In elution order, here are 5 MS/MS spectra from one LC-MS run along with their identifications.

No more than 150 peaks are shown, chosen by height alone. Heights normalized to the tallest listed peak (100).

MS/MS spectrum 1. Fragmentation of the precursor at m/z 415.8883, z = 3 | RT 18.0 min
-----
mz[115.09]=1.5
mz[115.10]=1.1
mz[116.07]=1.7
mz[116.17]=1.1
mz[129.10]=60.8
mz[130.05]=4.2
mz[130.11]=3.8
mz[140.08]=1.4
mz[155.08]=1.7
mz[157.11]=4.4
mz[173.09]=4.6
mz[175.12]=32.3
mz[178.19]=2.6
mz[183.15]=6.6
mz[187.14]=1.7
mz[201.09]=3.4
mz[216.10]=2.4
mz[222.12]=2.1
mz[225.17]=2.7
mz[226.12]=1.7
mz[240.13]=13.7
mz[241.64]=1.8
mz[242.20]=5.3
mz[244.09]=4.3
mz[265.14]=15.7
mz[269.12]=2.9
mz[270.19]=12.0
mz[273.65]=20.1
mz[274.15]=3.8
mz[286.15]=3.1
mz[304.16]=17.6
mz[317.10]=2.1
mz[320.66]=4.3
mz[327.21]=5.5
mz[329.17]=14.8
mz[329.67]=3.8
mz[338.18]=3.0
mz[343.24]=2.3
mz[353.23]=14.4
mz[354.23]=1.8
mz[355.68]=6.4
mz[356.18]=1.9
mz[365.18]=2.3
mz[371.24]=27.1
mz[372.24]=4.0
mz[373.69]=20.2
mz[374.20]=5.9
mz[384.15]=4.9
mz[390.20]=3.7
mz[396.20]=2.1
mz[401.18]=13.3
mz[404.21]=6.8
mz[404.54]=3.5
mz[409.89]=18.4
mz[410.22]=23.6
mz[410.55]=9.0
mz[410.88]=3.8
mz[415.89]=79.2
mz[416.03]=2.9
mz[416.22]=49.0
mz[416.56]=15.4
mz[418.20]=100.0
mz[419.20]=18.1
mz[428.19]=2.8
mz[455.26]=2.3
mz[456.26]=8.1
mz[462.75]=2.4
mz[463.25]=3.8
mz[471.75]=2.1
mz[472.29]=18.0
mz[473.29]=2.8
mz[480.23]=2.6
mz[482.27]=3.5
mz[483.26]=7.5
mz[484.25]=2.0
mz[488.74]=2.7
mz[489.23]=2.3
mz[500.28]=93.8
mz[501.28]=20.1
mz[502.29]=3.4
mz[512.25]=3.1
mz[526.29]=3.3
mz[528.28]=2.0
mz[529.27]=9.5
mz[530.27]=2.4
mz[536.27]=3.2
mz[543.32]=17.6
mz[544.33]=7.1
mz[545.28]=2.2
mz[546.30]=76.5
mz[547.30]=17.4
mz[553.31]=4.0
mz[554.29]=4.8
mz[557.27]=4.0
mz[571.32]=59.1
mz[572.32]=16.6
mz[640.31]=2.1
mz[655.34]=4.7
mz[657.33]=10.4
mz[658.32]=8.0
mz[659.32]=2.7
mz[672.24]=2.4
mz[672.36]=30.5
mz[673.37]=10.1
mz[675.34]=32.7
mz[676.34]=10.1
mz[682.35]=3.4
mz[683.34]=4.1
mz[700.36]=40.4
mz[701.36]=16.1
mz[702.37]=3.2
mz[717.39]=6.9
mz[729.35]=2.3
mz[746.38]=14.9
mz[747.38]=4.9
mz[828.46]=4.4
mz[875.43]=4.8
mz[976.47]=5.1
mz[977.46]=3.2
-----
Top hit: RITEAEKNER
Conf.: 99%
Other possibilities: none in contention
Monoisotopic mass: 1244.6473 Da | Mass error: -3.4 ppm | Organism: Homo sapiens | Observed mass: 1244.643 Da | Order not shown by the fragments: none
Peak annotations:
* 157.11 = y1-H2O
* 173.09 = int EA-CO
* 175.12 = y1
* 201.09 = int EA
* 216.10 = int NE-CO
* 241.64 = b4-H2O 2+
* 242.20 = a2
* 244.09 = int NE
* 265.14 = y4-NH3 2+
* 270.19 = b2
* 273.65 = y4 2+
* 274.15 = y4 2+ 13C
* 286.15 = y2-H2O
* 304.16 = y2
* 329.17 = y5-H2O 2+
* 338.18 = y5 2+
* 343.24 = a3
* 353.23 = b3-H2O
* 365.18 = y6-NH3 2+
* 371.24 = b3
* 372.24 = b3 13C
* 373.69 = y6 2+
* 374.20 = y6 2+ 13C
* 401.18 = y3-NH3
* 409.89 = precursor-H2O 3+
* 410.22 = precursor-NH3 3+
* 410.55 = precursor-NH3 3+ 13C
* 410.88 = precursor-NH3 3+ 13C2
* 415.89 = precursor 3+
* 416.22 = precursor 3+ 13C
* 416.56 = precursor 3+ 13C2
* 418.20 = y3
* 419.20 = y3 13C
* 462.75 = b8-H2O 2+
* 471.75 = b8 2+
* 472.29 = a4
* 473.29 = a4 13C
* 482.27 = b4-H2O
* 483.26 = b4-NH3
* 488.74 = y8 2+
* 489.23 = y8 2+ 13C
* 500.28 = b4
* 501.28 = b4 13C
* 502.29 = b4 13C2
* 528.28 = y4-H2O
* 529.27 = y4-NH3
* 530.27 = y4-NH3 13C
* 536.27 = b9 2+
* 543.32 = a5
* 544.33 = a5 13C
* 545.28 = y9 2+
* 546.30 = y4
* 547.30 = y4 13C
* 553.31 = b5-H2O
* 554.29 = b5-NH3
* 571.32 = b5
* 572.32 = b5 13C
* 657.33 = y5-H2O
* 672.36 = a6
* 673.37 = a6 13C
* 675.34 = y5
* 676.34 = y5 13C
* 682.35 = b6-H2O
* 683.34 = b6-NH3
* 700.36 = b6
* 701.36 = b6 13C
* 702.37 = b6 13C2
* 729.35 = y6-NH3
* 746.38 = y6
* 747.38 = y6 13C
* 828.46 = b7
* 875.43 = y7
* 976.47 = y8
* 977.46 = y8 13C

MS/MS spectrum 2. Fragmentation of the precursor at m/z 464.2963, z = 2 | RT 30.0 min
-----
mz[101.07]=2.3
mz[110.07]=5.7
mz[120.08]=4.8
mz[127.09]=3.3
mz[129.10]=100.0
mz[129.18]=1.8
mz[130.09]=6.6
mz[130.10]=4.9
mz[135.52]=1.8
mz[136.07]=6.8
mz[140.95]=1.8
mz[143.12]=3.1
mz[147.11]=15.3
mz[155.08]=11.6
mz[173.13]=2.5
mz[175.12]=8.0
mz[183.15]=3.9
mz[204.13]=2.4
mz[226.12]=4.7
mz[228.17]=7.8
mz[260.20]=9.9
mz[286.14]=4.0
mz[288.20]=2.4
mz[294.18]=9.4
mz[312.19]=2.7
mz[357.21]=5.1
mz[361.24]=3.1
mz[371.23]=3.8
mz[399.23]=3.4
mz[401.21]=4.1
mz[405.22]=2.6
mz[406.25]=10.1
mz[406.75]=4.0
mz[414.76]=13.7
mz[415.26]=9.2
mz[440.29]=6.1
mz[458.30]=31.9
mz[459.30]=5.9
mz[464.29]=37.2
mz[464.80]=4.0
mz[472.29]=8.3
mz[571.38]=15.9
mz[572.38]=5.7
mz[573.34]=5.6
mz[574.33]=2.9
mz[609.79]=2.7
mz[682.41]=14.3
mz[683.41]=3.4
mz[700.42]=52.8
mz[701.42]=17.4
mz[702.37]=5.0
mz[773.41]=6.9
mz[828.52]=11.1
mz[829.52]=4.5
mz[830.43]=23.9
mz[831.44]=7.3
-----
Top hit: VKELPTLK
Conf.: 99%
Other possibilities: none in contention
Monoisotopic mass: 926.5801 Da | Mass error: -2.2 ppm | Organism: Homo sapiens | Observed mass: 926.578 Da | Order not shown by the fragments: none
Peak annotations:
* 129.10 = y1-H2O
* 130.09 = y1-NH3
* 130.10 = y1-H2O 13C
* 147.11 = y1
* 228.17 = b2
* 260.20 = y2
* 294.18 = int LPT-H2O
* 312.19 = int LPT
* 357.21 = b3
* 361.24 = y3
* 371.23 = int KEL
* 406.25 = y7-NH3 2+
* 406.75 = y7-NH3 2+ 13C
* 414.76 = y7 2+
* 415.26 = y7 2+ 13C
* 440.29 = y4-H2O
* 458.30 = y4
* 459.30 = y4 13C
* 571.38 = y5
* 572.38 = y5 13C
* 682.41 = y6-H2O
* 683.41 = y6-H2O 13C
* 700.42 = y6
* 701.42 = y6 13C
* 828.52 = y7
* 829.52 = y7 13C

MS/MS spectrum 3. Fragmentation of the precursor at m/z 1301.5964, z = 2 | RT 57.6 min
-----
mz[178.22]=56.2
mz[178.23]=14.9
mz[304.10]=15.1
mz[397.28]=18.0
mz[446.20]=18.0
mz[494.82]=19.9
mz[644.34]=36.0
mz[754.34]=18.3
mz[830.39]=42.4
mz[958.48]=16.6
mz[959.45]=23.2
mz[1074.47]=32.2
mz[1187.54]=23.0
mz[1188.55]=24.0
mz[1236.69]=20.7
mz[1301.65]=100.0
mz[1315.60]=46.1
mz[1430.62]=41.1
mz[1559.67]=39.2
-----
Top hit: ILGGPAYDQQEDGALDEGEGPQSQK
Conf.: 90%
Other possibilities: none in contention
Monoisotopic mass: 2601.1831 Da | Mass error: -1.9 ppm | Organism: Homo sapiens | Observed mass: 2601.178 Da | Order not shown by the fragments: I1-Q10, G13-A14, G18-E19, G20-K25
Peak annotations:
* 644.34 = y6
* 830.39 = y8
* 959.45 = y9
* 1074.47 = y10
* 1187.54 = y11
* 1188.55 = y11 13C
* 1315.60 = y13
* 1430.62 = y14
* 1559.67 = y15

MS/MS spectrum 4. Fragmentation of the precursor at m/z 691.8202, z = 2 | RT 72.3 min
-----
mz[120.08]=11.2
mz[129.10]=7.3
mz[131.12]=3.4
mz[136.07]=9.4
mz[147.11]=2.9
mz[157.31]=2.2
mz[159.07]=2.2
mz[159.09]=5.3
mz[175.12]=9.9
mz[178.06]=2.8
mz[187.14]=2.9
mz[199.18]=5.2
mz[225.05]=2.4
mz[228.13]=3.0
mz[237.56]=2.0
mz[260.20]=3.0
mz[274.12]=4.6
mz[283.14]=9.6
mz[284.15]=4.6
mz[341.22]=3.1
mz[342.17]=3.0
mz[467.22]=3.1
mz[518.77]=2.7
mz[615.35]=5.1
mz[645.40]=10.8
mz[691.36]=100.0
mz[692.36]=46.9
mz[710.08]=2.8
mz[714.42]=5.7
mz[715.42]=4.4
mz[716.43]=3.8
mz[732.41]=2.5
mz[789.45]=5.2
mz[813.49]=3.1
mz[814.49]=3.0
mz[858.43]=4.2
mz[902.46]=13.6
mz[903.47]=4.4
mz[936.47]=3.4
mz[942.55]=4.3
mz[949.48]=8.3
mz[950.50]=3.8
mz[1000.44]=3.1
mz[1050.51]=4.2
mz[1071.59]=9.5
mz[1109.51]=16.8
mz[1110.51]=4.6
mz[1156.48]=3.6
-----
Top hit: LC(cam)C(cam)C(cam)GSPLFLR
Conf.: 99%
Other possibilities: none in contention
Monoisotopic mass: 1381.6305 Da | Mass error: -3.4 ppm | Organism: Homo sapiens | Observed mass: 1381.626 Da | Order not shown by the fragments: L1-C2, G5-S6, P7-L10
Peak annotations:
* 120.08 = immonium F
* 175.12 = y1
* 274.12 = b2
* 645.40 = y5
* 714.42 = y6-H2O
* 715.42 = y6-H2O 13C
* 716.43 = y6-H2O 13C2
* 789.45 = y7
* 949.48 = y8
* 1109.51 = y9
* 1110.51 = y9 13C

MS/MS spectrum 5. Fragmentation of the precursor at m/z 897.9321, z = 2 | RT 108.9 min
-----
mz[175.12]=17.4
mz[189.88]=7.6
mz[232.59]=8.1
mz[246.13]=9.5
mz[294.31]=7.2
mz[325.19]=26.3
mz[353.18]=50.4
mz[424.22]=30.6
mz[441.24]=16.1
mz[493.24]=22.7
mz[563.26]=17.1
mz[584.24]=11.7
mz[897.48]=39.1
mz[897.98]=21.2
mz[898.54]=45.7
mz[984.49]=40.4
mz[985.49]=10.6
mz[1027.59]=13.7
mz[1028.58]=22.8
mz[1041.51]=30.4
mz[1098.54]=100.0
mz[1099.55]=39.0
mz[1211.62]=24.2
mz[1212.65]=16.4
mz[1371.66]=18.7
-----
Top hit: (pyro)-QQIAC(cam)IGGPPNIC(cam)LDR
Conf.: 99%
Other possibilities: none in contention
Monoisotopic mass: 1793.8553 Da | Mass error: -3.1 ppm | Organism: Homo sapiens | Observed mass: 1793.850 Da | Order not shown by the fragments: Q1-I3, P9-I12, C13-D15
Peak annotations:
* 175.12 = y1
* 325.19 = a3
* 353.18 = b3
* 424.22 = b4
* 563.26 = y4
* 584.24 = b5
* 984.49 = y8
* 985.49 = y8 13C
* 1041.51 = y9
* 1098.54 = y10
* 1211.62 = y11
* 1371.66 = y12

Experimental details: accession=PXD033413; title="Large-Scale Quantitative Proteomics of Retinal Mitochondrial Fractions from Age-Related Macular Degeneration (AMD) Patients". The sample is from Homo sapiens. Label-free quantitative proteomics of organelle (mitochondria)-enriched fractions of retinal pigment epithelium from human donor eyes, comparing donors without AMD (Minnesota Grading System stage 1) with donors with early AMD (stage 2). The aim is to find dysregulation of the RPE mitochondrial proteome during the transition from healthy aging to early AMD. RPE pellets freeze/thawed, differential centrifugation to organelle-enriched fraction; surfactant cocktail extraction, precipitation, on-pellet tryptic digestion; nano-LC (65 cm C18, 180 min) Orbitrap Fusion Lumos DDA, HCD, 240k MS1 (IonStar label-free). Conditions of this sample: material: retinal pigment epithelium, organelle-enriched fraction; clinical group: early AMD (Minnesota Grading System stage 2). Proteolysis: trypsin. The measurements were made on Orbitrap Fusion Lumos.